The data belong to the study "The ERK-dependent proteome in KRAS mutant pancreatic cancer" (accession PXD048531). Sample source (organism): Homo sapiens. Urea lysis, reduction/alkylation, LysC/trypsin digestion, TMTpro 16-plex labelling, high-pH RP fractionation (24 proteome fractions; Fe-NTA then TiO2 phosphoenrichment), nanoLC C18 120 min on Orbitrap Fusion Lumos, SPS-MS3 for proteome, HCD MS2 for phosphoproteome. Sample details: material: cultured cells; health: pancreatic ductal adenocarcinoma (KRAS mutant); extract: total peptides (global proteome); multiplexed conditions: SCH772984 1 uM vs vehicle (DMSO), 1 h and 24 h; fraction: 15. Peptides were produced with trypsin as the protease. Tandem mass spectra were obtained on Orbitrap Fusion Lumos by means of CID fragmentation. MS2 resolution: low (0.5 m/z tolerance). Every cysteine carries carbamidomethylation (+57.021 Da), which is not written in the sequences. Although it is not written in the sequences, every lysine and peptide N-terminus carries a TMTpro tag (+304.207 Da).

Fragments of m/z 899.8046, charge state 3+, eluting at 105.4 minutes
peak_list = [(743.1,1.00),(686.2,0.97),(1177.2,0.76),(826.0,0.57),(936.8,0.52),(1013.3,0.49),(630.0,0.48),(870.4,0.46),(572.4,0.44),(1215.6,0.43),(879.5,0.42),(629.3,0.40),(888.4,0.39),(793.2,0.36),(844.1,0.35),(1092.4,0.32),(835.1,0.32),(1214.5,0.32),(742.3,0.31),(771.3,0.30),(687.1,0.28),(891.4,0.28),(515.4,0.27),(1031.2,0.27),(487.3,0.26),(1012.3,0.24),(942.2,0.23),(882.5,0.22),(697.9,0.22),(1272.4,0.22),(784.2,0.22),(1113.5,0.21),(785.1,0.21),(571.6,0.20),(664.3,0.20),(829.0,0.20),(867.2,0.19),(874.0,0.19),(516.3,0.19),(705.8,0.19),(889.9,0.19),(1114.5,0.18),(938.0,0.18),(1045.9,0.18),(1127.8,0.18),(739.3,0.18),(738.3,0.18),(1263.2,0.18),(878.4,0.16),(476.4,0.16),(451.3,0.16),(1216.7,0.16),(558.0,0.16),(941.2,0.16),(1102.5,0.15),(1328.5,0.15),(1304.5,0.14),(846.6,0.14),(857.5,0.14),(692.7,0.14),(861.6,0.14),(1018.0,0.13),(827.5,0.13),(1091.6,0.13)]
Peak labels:
y7: 826.0
y8 +D: 941.2
y11 +TTA: 1214.5
y12^2 +L: 664.3
b8^2: 571.6
b9^2 +D: 629.3
b11^2 +IL: 742.3
b12^2 +T: 793.2
b15^2 +TAD: 936.8
b16^2 +Y: 1018.0
b17^2 +F: 1091.6
b5 or y15^2: 835.1
y9 or b7-17: 1012.3
Best hit: QGTFPHGIDILTTADYFAVGNR
Posterior probability: 99%
Modifications: only the fixed ones
Error: +1.4 ppm
Species: Homo sapiens
Measured neutral mass: 2696.392 Da
Order taken from the database: Q1-I8, T13-A14, A18-R22